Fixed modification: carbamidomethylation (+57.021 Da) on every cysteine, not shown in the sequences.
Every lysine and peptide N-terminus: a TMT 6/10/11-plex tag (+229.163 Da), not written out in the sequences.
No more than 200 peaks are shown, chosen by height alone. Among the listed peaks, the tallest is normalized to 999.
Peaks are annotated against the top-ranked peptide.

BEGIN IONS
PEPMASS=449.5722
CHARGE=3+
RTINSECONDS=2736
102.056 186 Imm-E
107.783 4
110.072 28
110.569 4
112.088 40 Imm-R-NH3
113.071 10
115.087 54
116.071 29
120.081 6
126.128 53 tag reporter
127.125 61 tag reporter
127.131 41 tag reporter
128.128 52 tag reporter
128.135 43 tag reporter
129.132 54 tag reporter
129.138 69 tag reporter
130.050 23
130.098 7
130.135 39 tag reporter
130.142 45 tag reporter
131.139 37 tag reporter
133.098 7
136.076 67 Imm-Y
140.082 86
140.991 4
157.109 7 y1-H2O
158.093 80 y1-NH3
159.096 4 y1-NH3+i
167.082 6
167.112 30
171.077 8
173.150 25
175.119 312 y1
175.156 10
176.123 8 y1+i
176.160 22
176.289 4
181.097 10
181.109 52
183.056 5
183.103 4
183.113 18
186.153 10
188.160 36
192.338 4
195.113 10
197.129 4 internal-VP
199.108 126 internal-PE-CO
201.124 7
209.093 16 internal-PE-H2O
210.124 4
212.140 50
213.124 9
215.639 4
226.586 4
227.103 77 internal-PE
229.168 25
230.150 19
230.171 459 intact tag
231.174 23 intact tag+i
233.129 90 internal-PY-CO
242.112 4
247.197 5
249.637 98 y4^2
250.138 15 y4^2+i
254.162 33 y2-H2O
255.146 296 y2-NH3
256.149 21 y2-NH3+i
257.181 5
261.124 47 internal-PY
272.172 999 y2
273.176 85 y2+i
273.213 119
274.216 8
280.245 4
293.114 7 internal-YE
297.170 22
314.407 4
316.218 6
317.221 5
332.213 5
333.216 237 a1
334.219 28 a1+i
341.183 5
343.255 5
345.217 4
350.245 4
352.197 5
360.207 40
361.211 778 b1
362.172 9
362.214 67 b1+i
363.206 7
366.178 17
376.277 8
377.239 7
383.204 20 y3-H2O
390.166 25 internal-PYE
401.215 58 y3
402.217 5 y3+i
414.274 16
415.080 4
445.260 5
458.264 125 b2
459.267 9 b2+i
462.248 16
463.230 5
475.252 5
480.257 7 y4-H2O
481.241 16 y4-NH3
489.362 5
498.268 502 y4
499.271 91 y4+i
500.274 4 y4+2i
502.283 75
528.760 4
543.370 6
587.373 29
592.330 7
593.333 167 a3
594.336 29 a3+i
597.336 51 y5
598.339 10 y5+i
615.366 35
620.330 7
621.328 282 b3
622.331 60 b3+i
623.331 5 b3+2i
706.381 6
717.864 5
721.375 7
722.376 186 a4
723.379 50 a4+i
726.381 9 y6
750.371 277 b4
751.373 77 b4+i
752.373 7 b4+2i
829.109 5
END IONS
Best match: MPYEVPEPR, probability 99%
Modified residues: only the fixed ones
Monoisotopic mass: 1345.6903 Da
Taxon: Mus musculus
Order taken from the database: none

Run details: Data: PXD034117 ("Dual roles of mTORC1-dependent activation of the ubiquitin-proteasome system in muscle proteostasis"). Organism(s): Mus musculus. Proteolytic enzyme: trypsin. Instrument | Q Exactive HF.